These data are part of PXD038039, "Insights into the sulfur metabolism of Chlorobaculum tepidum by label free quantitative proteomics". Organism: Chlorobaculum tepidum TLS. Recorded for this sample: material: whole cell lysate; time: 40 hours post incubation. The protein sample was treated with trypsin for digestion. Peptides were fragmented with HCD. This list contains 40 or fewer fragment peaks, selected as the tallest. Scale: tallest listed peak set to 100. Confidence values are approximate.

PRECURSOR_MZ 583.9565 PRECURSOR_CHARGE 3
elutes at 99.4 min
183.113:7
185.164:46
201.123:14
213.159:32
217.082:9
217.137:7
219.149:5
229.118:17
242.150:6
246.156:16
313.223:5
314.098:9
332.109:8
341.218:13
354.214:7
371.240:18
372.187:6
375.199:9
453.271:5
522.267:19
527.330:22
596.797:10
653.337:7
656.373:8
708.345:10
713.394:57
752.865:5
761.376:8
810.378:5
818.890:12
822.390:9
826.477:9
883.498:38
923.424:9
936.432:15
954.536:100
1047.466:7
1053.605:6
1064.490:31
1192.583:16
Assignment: IDSEIKQNNWFEAR
Match confidence: firm
Mods: none
Elemental formula: C77H116N22O25
Explained intensity: 34%
Taxon: Chlorobaculum tepidum
Measured neutral mass: 1748.848 Da
Explained peaks:
201.123,a2
229.118,b2
246.156,y2
314.098,int. DSE-H2O
332.109,int. DSE
375.199,y3
522.267,y4
596.797,y9 2+
653.337,y10 2+
708.345,y5
761.376,y12 2+
810.378,y13-NH3 2+
818.890,y13 2+
822.390,y6
936.432,y7
1047.466,y8-NH3
1064.490,y8
1192.583,y9
Further peaks fit a co-eluting peptide: IVAGLGEGVPVR [z=2] - b2 213.159, b4 341.218, y3 371.240, y5 527.330, y6 656.373, y7 713.394, y8 826.477, y9 883.498, y10 954.536, y11 1053.605